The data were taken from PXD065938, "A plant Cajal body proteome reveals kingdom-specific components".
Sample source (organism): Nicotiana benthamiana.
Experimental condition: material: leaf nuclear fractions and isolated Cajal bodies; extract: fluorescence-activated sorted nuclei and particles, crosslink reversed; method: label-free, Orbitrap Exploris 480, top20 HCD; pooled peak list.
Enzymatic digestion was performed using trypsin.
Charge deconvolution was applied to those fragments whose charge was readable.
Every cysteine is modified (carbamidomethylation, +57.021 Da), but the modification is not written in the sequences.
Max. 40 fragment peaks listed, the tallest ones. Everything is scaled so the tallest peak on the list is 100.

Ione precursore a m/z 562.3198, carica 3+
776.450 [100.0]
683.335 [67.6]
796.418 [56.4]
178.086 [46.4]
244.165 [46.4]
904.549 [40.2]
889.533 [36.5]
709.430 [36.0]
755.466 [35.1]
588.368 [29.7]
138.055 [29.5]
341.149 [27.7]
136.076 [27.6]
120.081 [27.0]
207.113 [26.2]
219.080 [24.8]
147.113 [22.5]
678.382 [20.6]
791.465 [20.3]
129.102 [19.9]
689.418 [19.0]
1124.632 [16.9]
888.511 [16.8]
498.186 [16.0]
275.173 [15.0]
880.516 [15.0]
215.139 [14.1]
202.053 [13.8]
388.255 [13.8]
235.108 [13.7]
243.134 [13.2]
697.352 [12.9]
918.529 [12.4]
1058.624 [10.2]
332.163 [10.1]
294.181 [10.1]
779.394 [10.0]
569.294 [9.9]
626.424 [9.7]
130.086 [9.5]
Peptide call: VPSAVDNILSTTVLQK [very high, 99%]
Mods: none
Chemical formula: C74H129N19O25
Theoretical neutral mass: 1683.9407 Da
Precursor error: -1.9 ppm
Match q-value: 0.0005
Residues whose order the peaks leave open: V1-D6
Peak annotations: y1-H2O 129.102, y1-NH3 130.086, y1 147.113, y4^2 244.165, y2 275.173, y3 388.255, b6 569.294, y5 588.368, b7 683.335, y6 689.418, y7 776.450, b8-NH3 779.394, b8 796.418, y8 889.533